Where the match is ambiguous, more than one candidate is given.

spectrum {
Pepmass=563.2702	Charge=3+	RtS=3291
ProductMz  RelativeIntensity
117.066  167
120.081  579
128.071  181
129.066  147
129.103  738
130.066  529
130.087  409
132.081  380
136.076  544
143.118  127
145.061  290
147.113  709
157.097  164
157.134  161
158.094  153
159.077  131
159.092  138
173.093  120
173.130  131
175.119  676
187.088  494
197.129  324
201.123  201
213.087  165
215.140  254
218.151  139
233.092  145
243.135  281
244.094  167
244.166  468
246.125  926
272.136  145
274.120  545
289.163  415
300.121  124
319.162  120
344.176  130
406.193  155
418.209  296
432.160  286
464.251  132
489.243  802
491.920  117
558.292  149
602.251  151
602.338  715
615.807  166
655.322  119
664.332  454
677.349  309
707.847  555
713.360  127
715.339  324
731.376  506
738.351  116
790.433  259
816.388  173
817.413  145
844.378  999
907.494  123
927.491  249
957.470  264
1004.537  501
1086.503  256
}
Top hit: SWSPDSTHLLSASGDK 0.99
Molecular formula: C72H110N20O27
Calculated mass: 1686.7849 Da
Error: +2.3 ppm
Explained intensity: 31%
Bond coverage: 10 of 15
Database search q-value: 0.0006
Protein match: WD repeat-containing protein 1 (WDR1, O75083)
Protein positions: 241-256
Taxon: Homo sapiens
Observed mass: 1686.789 Da
Interpreted peaks:
129.103: y_1-H2O
130.087: y_1-NH3
147.113: y_1
159.092: imm(W)
246.125: a_2
274.120: b_2
300.121: internal-SPD
319.162: y_3
406.193: y_4
464.251: y_9++
558.292: y_11++
615.807: y_12++
655.322: y_13-H2O++
664.332: y_13++
677.349: y_7
707.847: y_14++
790.433: y_8
927.491: y_9

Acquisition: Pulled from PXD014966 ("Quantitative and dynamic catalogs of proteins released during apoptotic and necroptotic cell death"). organism=Homo sapiens. Conditions of this sample: time: 7 h; method: label-free. enzyme=trypsin. Dissociation method: HCD.